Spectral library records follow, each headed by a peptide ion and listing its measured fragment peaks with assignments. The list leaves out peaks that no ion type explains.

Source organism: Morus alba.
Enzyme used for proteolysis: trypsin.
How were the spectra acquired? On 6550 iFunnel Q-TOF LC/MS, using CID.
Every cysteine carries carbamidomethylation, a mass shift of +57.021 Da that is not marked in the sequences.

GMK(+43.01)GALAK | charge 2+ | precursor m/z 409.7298
[84.080, 0.450] [imm. K-NH3]
[104.052, 0.166] [imm. M]
[129.101, 0.296] [y1-H2O]
[130.086, 0.159] [y1-NH3]
[147.110, 0.747] [y1]
[161.074, 1.000] [a2]
[189.067, 0.294] [b2]
[218.149, 0.530] [y2]
[360.177, 0.188] [b3]
[372.709, 0.358] [y7-NH3++]
[401.213, 0.243] [p-NH3++]
[459.291, 0.787] [y5]
[613.367, 0.256] [y6-NH3]
[630.395, 0.408] [y6]
Reliability: 0.90

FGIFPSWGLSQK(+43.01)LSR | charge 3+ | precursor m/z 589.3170
[86.096, 1.000] [imm. L/I]
[262.150, 0.266] [y2]
[273.669, 0.151] [y4++]
[318.179, 0.288] [b3]
[372.702, 0.089] [y6-NH3++]
[375.233, 0.148] [y3]
[429.244, 0.138] [y7-NH3++]
[651.350, 0.171] [y11++]
[651.854, 0.242] [y11++ M+1]
[674.395, 0.118] [y5]
[716.369, 0.154] [y12-NH3++]
[761.422, 0.178] [y6]
[817.400, 0.087] [b7-H2O]
[892.430, 0.183] [b8]
[931.516, 0.118] [y8]
Reliability: 0.90